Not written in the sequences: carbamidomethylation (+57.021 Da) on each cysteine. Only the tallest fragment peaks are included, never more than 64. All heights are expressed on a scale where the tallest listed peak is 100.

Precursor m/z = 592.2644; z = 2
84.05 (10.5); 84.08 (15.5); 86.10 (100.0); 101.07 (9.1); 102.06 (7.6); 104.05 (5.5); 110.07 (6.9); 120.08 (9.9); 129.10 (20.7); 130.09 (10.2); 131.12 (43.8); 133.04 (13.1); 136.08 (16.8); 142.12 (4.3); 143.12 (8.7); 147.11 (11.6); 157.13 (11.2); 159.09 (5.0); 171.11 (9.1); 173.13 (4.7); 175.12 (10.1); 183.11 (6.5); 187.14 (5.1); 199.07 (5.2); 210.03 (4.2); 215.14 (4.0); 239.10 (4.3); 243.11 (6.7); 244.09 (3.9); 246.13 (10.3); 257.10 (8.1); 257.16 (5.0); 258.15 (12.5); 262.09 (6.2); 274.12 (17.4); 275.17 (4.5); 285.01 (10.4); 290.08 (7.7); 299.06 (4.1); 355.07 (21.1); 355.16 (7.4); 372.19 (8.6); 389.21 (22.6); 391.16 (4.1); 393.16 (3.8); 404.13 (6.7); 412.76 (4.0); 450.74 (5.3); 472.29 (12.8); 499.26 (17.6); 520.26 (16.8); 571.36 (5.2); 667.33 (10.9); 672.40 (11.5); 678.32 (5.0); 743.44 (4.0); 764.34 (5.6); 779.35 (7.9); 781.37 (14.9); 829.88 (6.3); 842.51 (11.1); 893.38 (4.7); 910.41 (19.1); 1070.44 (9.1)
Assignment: LCENFMNQK
Probability: 0.99
Formula: C49H78N14O16S2
Precursor error: -1.6 ppm
Share of listed intensity explained: 59%
Cleavages seen: 8 of 8
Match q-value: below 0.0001
Protein: glutamine--fructose-6-phosphate transaminase (isomerizing) (FUG_LOCUS257679, I7L9F6)
Precursor neutral mass: 1182.514 Da
Fragment ions:
84.05 (10.5) "imm. E-H2O"; 84.08 (15.5) "imm. K-NH3"; 86.10 (100.0) "imm. L/I"; 101.07 (9.1) "imm. Q"; 102.06 (7.6) "imm. E"; 104.05 (5.5) "imm. M"; 110.07 (6.9) "unassigned"; 120.08 (9.9) "imm. F"; 129.10 (20.7) "y(1)-H2O"; 130.09 (10.2) "y(1)-NH3"; 131.12 (43.8) "unassigned"; 133.04 (13.1) "imm. C(cam)"; 136.08 (16.8) "unassigned"; 142.12 (4.3) "unassigned"; 143.12 (8.7) "unassigned"; 147.11 (11.6) "y(1)"; 157.13 (11.2) "unassigned"; 159.09 (5.0) "unassigned"; 171.11 (9.1) "unassigned"; 173.13 (4.7) "unassigned"; 175.12 (10.1) "unassigned"; 183.11 (6.5) "unassigned"; 187.14 (5.1) "unassigned"; 199.07 (5.2) "unassigned"; 210.03 (4.2) "unassigned"; 215.14 (4.0) "unassigned"; 239.10 (4.3) "unassigned"; 243.11 (6.7) "int. NQ"; 244.09 (3.9) "int. EN"; 246.13 (10.3) "a(2)"; 257.10 (8.1) "unassigned"; 257.16 (5.0) "y(2)-H2O"; 258.15 (12.5) "y(2)-NH3"; 262.09 (6.2) "int. CE-CO"; 274.12 (17.4) "b(2)"; 275.17 (4.5) "y(2)"; 285.01 (10.4) "unassigned"; 290.08 (7.7) "int. CE"; 299.06 (4.1) "unassigned"; 355.07 (21.1) "unassigned"; 355.16 (7.4) "unassigned"; 372.19 (8.6) "y(3)-NH3"; 389.21 (22.6) "y(3)"; 391.16 (4.1) "int. ENF"; 393.16 (3.8) "int. NFM"; 404.13 (6.7) "int. CEN"; 412.76 (4.0) "unassigned"; 450.74 (5.3) "unassigned"; 472.29 (12.8) "unassigned"; 499.26 (17.6) "unassigned"; 520.26 (16.8) "y(4)"; 571.36 (5.2) "unassigned"; 667.33 (10.9) "y(5)"; 672.40 (11.5) "unassigned"; 678.32 (5.0) "unassigned"; 743.44 (4.0) "unassigned"; 764.34 (5.6) "y(6)-NH3"; 779.35 (7.9) "unassigned"; 781.37 (14.9) "y(6)"; 829.88 (6.3) "unassigned"; 842.51 (11.1) "unassigned"; 893.38 (4.7) "y(7)-NH3"; 910.41 (19.1) "y(7)"; 1070.44 (9.1) "y(8)"

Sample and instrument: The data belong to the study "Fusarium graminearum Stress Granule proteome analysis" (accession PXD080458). Source organism: Fusarium graminearum. Stress granule-enriched fraction separated by SDS-PAGE; bands excised and trypsin digested; EASY-nLC-1000 with PepMap C18, 90 min gradient; Q Exactive, positive mode, data-dependent top-10 HCD. Protease used: trypsin. Spectra were acquired on Q Exactive.